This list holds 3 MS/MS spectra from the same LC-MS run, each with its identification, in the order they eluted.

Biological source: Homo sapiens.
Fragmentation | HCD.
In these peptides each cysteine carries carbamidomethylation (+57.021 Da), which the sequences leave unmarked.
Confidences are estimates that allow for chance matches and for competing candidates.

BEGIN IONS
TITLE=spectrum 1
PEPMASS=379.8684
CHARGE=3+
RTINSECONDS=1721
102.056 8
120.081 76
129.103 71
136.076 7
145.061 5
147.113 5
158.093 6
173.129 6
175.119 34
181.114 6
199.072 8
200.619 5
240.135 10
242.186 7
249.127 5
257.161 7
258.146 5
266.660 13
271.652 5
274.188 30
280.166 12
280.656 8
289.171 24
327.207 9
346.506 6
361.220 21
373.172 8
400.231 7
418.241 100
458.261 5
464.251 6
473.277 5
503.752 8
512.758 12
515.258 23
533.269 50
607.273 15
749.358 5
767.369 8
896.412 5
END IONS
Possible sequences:
* LKESFDGSVR (confidence 99%)
Interpreted peaks: 418.241 (y4); 120.081 (immonium F); 533.269 (y5); 175.119 (y1); 274.188 (y2); 515.258 (y5-H2O); 361.220 (y3); 512.758 (y9++); 240.135 (int(KE-H2O)); 102.056 (immonium E); 767.369 (y7); 503.752 (y9-H2O++); 400.231 (y4-H2O); 242.186 (b2); 257.161 (y2-NH3); 158.093 (y1-NH3); 181.114 (y3++); 458.261 (b4); 896.412 (y8); 258.146 (int(KE)); 145.061 (int(GS)); 200.619 (y4-H2O++); 749.358 (y7-H2O)

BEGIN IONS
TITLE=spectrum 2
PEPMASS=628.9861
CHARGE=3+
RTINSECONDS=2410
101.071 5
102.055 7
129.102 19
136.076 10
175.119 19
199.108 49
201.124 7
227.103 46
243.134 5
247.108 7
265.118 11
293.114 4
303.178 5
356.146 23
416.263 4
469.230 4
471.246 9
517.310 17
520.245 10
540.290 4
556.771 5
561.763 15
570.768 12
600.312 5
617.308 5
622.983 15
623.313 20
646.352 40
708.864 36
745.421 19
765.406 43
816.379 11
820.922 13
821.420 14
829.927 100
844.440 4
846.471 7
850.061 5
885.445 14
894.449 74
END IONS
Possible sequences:
* PEELGRDQNTVETLQR (confidence 99%)
Interpreted peaks: 829.927 (y14++); 894.449 (y15++); 199.108 (a2); 227.103 (b2); 765.406 (y13++); 646.352 (y5); 708.864 (y12++); 356.146 (b3); 623.313 (precursor-NH3+++); 745.421 (y6); 175.119 (y1); 517.310 (y4); 561.763 (b10-H2O++); 622.983 (precursor-H2O+++); 885.445 (y15-H2O++); 821.420 (y14-NH3++); 820.922 (y14-H2O++); 570.768 (b10++); 520.245 (b9++); 846.471 (y7); 201.124 (int(TV)); 102.055 (immonium E); 303.178 (y2); 243.134 (int(EL)); 101.071 (immonium Q); 469.230 (b4); 416.263 (y3)

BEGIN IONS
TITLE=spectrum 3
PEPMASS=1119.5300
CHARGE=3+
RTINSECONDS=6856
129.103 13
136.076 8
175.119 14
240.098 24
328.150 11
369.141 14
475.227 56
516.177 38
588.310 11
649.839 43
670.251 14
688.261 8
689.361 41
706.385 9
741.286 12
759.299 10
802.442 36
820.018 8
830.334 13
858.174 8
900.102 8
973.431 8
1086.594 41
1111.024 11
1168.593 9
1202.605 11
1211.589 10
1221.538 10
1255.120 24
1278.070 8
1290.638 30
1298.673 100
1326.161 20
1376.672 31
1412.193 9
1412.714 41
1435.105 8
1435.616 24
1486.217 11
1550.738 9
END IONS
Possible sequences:
* EQEM[Oxidation]ATAASSSSLEKSYELPDGQVITIGNER (confidence 90%)
Interpreted peaks: 1298.673 (y12); 475.227 (y4); 649.839 (y12++); 1086.594 (y10); 689.361 (y6); 516.177 (b4-H2O); 802.442 (y7); 1376.672 (y26++); 1290.638 (y24++); 240.098 (b2-H2O); 1255.120 (y23++); 1326.161 (y25++); 369.141 (b3-H2O); 175.119 (y1); 830.334 (b8-H2O); 588.310 (y5); 1202.605 (y22-H2O++); 1211.589 (y22++); 759.299 (b7-H2O); 706.385 (y13++); 1412.193 (y27++); 688.261 (b6-H2O); 973.431 (b18++); 136.076 (immonium Y); 1278.070 (b24++)